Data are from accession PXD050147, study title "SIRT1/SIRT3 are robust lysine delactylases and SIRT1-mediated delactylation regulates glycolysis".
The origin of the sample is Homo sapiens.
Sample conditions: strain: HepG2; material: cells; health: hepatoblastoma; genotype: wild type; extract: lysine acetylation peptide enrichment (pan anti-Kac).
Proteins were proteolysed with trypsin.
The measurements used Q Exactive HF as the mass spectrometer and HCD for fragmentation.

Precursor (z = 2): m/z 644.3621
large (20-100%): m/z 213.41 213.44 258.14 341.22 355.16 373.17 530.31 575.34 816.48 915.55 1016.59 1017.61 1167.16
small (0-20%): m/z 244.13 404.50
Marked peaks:
ion	m/z
y(5)	575.34
y(7) +AK[Acetyl]	816.48
y(8) +V	915.55
y(9) +T	1016.59
b(4)	373.17
b(4)-H2O	355.16
a(3)	244.13
int K[Acetyl]S	258.14
Possible identities: {"DGVTVAK[Acetyl]SIDLK": 0.90}
Modified residues: acetylation on K7
Chemical formula: C56H98N14O20
Precursor mass error: +1.1 ppm
Share of listed intensity explained: 61%
Protein match: 60 kDa heat shock protein, mitochondrial (HSPD1, P10809)
Protein's organism: Homo sapiens
Residues the ladder does not order: D1-V3, A6-K7, S8-K12